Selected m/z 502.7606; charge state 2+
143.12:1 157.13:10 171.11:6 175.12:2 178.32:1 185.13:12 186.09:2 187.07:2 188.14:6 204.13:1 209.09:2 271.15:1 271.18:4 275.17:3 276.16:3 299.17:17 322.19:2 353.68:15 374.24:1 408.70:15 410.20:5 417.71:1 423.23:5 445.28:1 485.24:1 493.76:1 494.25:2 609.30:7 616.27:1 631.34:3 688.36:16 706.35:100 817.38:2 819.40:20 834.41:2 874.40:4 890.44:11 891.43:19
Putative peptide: IGQPGETFR
Reliability: secure
Also possible: none close
Modifications: none
Theoretical neutral mass: 1003.5087 Da
Precursor error: -2.0 ppm
Bond coverage: 7 of 8
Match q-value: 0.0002
Source protein: histidine kinase (FGENESH: predicted gene_11.303, A0A0K3CRZ3)
Taxon: Rhodotorula toruloides
Observed mass: 1003.507 Da
Residues whose order the peaks leave open: G5-E6
What each peak is:
143.12 1 a2
157.13 10 ?
171.11 6 b2
175.12 2 y1
178.32 1 ?
185.13 12 ?
186.09 2 int(GQ)
187.07 2 int(GE)
188.14 6 ?
204.13 1 ?
209.09 2 ?
271.15 1 ?
271.18 4 a3
275.17 3 ?
276.16 3 ?
299.17 17 b3
322.19 2 y2
353.68 15 y6++
374.24 1 ?
408.70 15 y7-H2O++
410.20 5 ?
417.71 1 y7++
423.23 5 y3
445.28 1 ?
485.24 1 ?
493.76 1 p-H2O++
494.25 2 p-NH3++
609.30 7 y5
616.27 1 ?
631.34 3 ?
688.36 16 ?
706.35 100 y6
817.38 2 y7-NH3
819.40 20 ?
834.41 2 y7
874.40 4 y8-NH3
890.44 11 ?
891.43 19 y8
Looks chimeric with: IAMGGEAVAGK (2+, m/z 502.26): 185.13 b2 | 204.13 y2 | 275.17 y3 | 374.24 y4 | 445.28 y5 | 631.34 y7 | 688.36 y8 | 819.40 y9 | 890.44 y10

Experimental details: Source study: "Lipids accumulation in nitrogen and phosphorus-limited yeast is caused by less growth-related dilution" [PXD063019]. The study's record names Yarrowia lipolytica and Rhodotorula toruloides. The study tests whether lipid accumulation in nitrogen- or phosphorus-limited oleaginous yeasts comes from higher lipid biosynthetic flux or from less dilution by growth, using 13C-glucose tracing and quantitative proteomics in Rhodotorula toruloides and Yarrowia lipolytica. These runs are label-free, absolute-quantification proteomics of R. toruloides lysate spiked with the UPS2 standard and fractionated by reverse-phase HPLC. Sample conditions: strain: IFO0880; material: cells; method: label-free data-dependent acquisition, Orbitrap Fusion Lumos. The digestion used trypsin. Ions fragmented via HCD.